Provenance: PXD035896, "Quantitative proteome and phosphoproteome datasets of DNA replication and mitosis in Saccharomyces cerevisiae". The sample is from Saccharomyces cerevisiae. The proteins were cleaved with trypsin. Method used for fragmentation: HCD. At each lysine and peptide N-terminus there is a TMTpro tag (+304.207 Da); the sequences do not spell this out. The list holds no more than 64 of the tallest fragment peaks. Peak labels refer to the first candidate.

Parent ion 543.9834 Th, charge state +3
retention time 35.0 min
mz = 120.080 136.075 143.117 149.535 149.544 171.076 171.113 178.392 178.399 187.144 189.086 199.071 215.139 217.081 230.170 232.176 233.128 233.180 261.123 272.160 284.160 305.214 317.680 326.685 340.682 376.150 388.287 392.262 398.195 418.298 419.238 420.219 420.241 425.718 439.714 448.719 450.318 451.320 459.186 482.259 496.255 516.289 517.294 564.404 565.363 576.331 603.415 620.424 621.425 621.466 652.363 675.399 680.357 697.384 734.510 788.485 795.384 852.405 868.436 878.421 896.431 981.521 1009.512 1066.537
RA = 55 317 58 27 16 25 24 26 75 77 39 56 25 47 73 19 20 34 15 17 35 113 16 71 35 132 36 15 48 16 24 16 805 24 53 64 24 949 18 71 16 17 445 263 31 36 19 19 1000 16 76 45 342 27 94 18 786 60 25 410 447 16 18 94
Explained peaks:
mz,ion
451.320,y1
564.404,y2
621.425,y3
734.510,y4
420.241,b1
517.294,b2
680.357,b3
795.384,b4
896.431,b5
1009.512,b6
1066.537,b7
603.415,y3-H2O
878.421,b5-H2O
652.363,a3
868.436,a5
981.521,a6
143.117,int LG-CO
171.113,int LG
187.144,int TL-CO
189.086,int DT-CO
199.071,int DT-H2O
215.139,int TL
217.081,int DT
233.128,int PY-CO
261.123,int PY
272.160,int TLG
376.150,int PYD
136.075,imm. Y
305.214,intact tag
Top candidate: DPYDTLGLK
Estimated confidence: 99%
Competing matches: none close
Precursor mass error: +0.8 ppm
Explained intensity: 85%
Bond coverage: 8 of 8
From protein: DnaJ homolog 1, mitochondrial (MDJ1, P35191)
Organism: Saccharomyces cerevisiae
Precursor neutral mass: 1628.928 Da
Order not shown by the fragments: none